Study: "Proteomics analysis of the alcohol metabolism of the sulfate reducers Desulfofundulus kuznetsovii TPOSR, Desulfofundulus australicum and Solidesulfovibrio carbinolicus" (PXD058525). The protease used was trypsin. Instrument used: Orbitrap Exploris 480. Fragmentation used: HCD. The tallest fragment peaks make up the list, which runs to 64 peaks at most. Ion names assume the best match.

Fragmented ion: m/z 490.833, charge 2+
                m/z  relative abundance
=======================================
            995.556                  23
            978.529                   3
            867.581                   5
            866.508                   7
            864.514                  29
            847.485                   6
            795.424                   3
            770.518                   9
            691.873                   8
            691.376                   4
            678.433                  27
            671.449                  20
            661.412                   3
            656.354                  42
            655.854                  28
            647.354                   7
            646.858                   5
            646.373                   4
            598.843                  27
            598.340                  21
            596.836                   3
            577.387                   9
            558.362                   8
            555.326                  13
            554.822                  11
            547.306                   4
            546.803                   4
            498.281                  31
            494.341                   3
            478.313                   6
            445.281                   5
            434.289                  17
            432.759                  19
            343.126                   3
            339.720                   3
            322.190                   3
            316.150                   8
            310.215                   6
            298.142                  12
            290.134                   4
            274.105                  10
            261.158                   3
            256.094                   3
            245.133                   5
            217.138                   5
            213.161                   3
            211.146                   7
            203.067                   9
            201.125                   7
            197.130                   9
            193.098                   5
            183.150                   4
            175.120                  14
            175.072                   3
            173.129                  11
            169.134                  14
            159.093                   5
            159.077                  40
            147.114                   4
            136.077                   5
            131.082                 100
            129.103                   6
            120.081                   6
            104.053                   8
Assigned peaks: 147.11 (y(1)); 261.16 (y(2)); 445.28 (y(4)); 558.36 (y(5)); 671.45 (y(6)); 770.52 (y(7)); 867.58 (y(8)); 434.29 (y(8)++); 211.15 (b(2)); 310.22 (b(3)); 129.10 (y(1)-H2O); 183.15 (a(2))
Proposed sequence: LPVLIALNK (high)
Modifications: none; Explained intensity: 13%; Bond coverage: 7 of 8; Protein: GTPase Era (era, A0A4P6HPZ0); Location: 122-130; Observed mass: 979.651 Da